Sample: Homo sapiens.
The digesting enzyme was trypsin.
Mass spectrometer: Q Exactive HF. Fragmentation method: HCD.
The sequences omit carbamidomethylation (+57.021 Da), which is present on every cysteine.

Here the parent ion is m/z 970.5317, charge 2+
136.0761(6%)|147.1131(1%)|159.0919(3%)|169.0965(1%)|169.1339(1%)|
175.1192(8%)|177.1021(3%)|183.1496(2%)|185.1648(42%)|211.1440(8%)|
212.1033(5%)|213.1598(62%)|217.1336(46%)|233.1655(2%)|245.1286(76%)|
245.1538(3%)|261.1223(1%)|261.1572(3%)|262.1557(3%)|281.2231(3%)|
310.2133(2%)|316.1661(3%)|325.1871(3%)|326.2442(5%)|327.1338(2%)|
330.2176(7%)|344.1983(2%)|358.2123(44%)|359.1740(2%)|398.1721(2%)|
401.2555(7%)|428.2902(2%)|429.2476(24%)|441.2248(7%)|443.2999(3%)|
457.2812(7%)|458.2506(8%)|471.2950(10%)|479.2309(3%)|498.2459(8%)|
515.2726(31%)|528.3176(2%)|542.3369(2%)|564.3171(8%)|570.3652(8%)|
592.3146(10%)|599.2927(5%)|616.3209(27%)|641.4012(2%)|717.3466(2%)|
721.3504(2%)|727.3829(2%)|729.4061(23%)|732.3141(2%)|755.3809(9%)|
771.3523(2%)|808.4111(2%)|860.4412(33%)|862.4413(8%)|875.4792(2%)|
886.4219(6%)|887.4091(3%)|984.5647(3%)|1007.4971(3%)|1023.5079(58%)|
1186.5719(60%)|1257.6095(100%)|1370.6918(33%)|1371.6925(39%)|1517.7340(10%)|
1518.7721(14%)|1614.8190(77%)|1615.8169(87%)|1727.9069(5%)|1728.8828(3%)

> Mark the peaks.
136.0761 immonium Y, 159.0919 immonium W, 175.1192 y1, 183.1496 internal-LP-CO, 185.1648 a2, 211.1440 internal-LP, 213.1598 b2, 217.1336 internal-PF-CO, 245.1286 internal-PF, 326.2442 b3, 327.1338 internal-YY, 358.2123 internal-LPF, 398.1721 internal-AYY, 429.2476 internal-PFIA, 441.2248 y3-NH3, 458.2506 y3, 471.2950 internal-LLPF, 498.2459 y4-NH3, 515.2726 y4, 570.3652 b5, 592.3146 internal-PFIAY, 599.2927 y5-NH3, 616.3209 y5, 729.4061 y6, 755.3809 internal-PFIAYY, 860.4412 y7, 1023.5079 y8, 1186.5719 y9, 1257.6095 y10, 1370.6918 y11, 1371.6925 y11 isotope, 1614.8190 y13, 1615.8169 y13 isotope, 1727.9069 y14

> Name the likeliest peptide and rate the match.
VLLPFIAYYMITGPWR (0.99)

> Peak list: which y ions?
y1, y3, y4, y5, y6, y7, y8, y9, y10, y11, y13 and y14.